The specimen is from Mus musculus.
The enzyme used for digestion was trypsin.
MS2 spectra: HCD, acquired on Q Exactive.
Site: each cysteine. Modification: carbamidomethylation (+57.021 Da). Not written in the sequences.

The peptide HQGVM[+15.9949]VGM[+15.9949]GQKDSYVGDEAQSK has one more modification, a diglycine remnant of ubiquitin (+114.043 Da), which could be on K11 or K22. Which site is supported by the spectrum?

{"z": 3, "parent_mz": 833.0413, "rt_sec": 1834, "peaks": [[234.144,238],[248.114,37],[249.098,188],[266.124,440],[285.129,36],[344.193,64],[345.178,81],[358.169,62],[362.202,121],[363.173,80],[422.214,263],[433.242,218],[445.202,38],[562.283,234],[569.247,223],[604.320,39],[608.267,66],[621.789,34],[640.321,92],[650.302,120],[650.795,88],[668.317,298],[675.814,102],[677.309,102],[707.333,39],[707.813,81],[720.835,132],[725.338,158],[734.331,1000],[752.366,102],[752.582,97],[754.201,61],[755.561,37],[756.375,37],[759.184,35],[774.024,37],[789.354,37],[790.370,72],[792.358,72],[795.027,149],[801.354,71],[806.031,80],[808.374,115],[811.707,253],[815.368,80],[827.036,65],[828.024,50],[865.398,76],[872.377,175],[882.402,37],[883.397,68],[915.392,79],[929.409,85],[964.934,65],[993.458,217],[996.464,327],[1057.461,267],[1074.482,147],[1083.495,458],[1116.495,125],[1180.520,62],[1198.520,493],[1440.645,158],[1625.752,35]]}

Checked against y7 at 734.331, y10 at 1083.495 and y11 at 1198.520: K11 fits, no fit for K22. The modification is located at K11, i.e. HQGVM[+15.9949]VGM[+15.9949]GQK[+114.0429]DSYVGDEAQSK.

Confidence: near certain, 99%
Ion assignments: y2 (234.144), b2-H2O (248.114), b2-NH3 (249.098), b2 (266.124), b5(2+) (285.129), y3-H2O (344.193), y3-NH3 (345.178), K[+114.0429]D internal (358.169), y3 (362.202), b7(2+) (363.173), b4 (422.214), y4 (433.242), K[+114.0429]DS internal (445.202), y5 (562.283), b5 (569.247), b6-CH4SO (604.320), K[+114.0429]DSY internal (608.267), a6 (640.321), b11(2+) (650.302), b6 (668.317), y6 (677.309), b7-H2O (707.333), b12(2+) (707.813), y12(2+) (720.835), b7 (725.338), y7 (734.331), b8-CH4SO (808.374), prec-CH4SO(3+) (811.707), prec-H2O(3+) (827.036), b9-CH4SO (865.398), b8 (872.377), b15(2+) (882.402), y16-CH4SO(2+) (883.397), y16(2+) (915.392), y17(2+) (964.934), b10-CH4SO (993.458), y9 (996.464), b10 (1057.461), y10 (1083.495), y20(2+) (1116.495), y21(2+) (1180.520), y11 (1198.520), y12 (1440.645), y14 (1625.752)